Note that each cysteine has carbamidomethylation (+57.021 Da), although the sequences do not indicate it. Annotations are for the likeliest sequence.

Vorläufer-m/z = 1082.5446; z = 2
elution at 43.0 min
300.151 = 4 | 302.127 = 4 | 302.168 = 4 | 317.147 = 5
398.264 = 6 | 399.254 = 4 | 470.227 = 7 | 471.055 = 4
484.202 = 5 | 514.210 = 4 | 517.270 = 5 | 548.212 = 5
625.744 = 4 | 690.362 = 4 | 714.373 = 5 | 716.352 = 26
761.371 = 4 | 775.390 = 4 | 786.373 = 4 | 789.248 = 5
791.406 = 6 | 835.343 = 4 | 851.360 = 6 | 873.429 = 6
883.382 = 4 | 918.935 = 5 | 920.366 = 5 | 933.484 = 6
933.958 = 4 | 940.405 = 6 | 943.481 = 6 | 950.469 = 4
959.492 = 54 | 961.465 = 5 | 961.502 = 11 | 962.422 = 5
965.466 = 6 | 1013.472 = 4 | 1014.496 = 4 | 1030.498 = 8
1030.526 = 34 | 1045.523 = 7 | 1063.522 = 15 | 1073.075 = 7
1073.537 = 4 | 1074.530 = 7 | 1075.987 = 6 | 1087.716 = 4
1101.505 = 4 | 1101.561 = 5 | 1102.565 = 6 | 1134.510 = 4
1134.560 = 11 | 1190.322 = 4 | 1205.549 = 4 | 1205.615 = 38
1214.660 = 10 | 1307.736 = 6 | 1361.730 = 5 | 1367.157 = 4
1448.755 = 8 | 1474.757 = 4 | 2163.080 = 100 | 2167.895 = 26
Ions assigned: 690.362 is y8, 791.406 is y9 +T, 959.492 is y11 +PA, 1030.526 is y12 +A, 1101.561 is y13 +A, 1214.660 is y14 +L, 1361.730 is y15 +F, 1448.755 is y16 +S, 300.151 is b3 +AVE, 716.352 is b7, 950.469 is b9 +SF, 1063.522 is b10 +L, 1134.560 is b11 +A, 1205.615 is b12 +A, 1474.757 is b15 +PAT, 470.227 is b5-H2O, 1045.523 is b10-H2O, 1073.537 is p-H2O²⁺, 1102.565 is y13 iso1
Hits: {"AVESTDLSFLAAPATGGSVGASR": "fairly high, 90%"}
Modifications: none
Elemental formula: C92H150N26O34
Theoretical neutral mass: 2163.0808 Da
Precursor error: -2.8 ppm
Bond coverage: 9 of 22
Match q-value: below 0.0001
Source protein: S-adenosylmethionine-dependent methyltransferase (CCNA_03449, A0A0H3CDB0)
Species: Caulobacter vibrioides
Neutral mass: 2163.075 Da

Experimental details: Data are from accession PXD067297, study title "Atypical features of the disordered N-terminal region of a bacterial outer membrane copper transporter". Sample organism: Caulobacter vibrioides NA1000. Experimental condition: strain: NA1000; medium: PYE. The proteins were cleaved with trypsin. Measured on timsTOF Pro.